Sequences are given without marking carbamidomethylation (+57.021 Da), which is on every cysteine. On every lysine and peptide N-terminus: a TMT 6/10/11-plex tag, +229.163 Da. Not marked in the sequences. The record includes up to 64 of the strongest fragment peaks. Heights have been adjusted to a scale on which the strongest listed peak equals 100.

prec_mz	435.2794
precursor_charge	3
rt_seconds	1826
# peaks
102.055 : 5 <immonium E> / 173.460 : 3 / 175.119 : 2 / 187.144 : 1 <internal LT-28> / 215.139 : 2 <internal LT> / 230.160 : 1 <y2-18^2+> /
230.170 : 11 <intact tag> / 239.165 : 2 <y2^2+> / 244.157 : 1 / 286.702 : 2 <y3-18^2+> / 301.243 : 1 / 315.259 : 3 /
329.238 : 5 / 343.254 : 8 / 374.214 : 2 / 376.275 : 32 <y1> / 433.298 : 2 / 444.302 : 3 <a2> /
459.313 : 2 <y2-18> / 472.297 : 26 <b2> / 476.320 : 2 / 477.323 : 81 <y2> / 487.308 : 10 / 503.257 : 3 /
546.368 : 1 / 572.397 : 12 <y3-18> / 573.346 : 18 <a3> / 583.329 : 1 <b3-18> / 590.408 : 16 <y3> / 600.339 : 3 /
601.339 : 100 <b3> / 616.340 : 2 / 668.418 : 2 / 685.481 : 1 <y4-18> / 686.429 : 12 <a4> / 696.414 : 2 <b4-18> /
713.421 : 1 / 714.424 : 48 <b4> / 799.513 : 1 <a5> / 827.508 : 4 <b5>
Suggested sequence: EIEILTK (less likely, 25%) or IEELITK (less likely, 20%) or LEELITK (less likely, 20%) or LEELLTK (less likely, 20%)

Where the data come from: The sample analysed here came from Homo sapiens. The sample: material: sperm from semen; clinical group: normal. Proteins were cut into peptides with trypsin. MS2 spectra: HCD, acquired on Orbitrap Fusion.